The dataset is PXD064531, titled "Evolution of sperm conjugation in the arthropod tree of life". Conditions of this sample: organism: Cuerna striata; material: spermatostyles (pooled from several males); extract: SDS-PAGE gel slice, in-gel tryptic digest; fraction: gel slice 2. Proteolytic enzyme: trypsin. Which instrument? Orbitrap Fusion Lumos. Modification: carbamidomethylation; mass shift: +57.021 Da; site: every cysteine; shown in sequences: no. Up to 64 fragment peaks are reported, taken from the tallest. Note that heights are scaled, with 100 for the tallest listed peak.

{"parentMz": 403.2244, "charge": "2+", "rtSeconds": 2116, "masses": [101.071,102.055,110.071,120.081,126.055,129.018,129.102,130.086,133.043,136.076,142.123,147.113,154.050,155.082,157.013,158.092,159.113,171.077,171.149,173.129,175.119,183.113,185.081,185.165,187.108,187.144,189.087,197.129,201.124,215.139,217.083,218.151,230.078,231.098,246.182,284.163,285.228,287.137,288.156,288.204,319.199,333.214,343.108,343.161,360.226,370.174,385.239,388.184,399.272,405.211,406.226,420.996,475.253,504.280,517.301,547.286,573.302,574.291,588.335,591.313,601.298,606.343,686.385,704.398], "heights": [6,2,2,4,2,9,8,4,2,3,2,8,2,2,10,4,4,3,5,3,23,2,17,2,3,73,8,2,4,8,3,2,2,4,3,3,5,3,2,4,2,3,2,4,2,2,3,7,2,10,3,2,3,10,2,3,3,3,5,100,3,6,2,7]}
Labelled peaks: 175.119 [y1 +R], 405.211 [y3 +TE], 504.280 [y4 +V], 591.313 [y5 +S], 704.398 [y6 +L], 215.139 [b2 +TL], 158.092 [y1-NH3], 287.137 [y2-NH3], 388.184 [y3-NH3], 573.302 [y5-H2O], 574.291 [y5-NH3], 686.385 [y6-H2O], 197.129 [b2-H2O], 284.163 [b3-H2O], 187.144 [a2], 159.113 [internal-SV-CO], 173.129 [internal-LS-CO], 183.113 [internal-LS-H2O], 187.108 [internal-SV], 201.124 [internal-LS], 231.098 [internal-TE], 288.156 [internal-SVT], 102.055 [E immonium]
Proposed peptide: TLSVTER
Assignment confidence: 0.99
Mods: none | Calculated monoisotopic mass: 804.4341 Da | Error: +0.1 ppm | Matched intensity: 63% | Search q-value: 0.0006